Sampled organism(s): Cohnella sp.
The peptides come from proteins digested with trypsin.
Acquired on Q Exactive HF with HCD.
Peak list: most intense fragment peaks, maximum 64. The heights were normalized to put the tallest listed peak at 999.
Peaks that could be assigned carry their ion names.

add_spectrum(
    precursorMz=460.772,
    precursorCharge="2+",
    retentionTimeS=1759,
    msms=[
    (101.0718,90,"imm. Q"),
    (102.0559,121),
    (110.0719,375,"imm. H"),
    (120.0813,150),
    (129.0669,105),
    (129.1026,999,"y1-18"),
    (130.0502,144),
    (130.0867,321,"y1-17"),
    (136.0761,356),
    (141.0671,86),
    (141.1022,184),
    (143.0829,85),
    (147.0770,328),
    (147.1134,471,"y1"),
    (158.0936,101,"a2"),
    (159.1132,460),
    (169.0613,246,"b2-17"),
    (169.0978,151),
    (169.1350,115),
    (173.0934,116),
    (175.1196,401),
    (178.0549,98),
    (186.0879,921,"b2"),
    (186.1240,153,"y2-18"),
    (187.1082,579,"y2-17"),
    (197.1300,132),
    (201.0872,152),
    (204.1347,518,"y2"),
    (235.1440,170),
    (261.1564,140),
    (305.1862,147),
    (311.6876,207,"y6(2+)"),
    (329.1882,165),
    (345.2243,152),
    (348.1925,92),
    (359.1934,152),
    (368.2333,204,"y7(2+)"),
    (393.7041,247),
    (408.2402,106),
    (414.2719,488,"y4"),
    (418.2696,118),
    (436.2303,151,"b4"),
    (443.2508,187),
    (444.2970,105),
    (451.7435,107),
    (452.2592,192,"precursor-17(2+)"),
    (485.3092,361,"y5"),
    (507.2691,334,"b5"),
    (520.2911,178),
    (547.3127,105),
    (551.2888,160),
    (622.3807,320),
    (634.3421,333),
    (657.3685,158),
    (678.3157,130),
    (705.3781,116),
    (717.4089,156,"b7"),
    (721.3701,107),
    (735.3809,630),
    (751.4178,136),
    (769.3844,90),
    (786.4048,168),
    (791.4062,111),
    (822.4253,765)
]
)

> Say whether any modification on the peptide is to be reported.
No, nothing to report.

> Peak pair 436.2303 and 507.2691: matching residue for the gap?
Observed difference: 71.0388. Matching residue: alanine (A). Residue mass: 71.0371.

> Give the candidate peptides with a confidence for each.
GQIHAPIGK - 99%

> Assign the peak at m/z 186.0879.
It is b2 at m/z 186.0879: the first 2 residues (GQ), charge 1+.

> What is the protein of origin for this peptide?
Large ribosomal subunit protein uL1 (rplA, A0A3D9HVZ4, Cohnella phaseoli), residues 169 to 177 (not unique: other genes encoding it, 1).

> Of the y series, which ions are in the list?
y1, y2, y4, y5, y6 and y7.

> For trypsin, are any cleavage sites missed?
None were missed.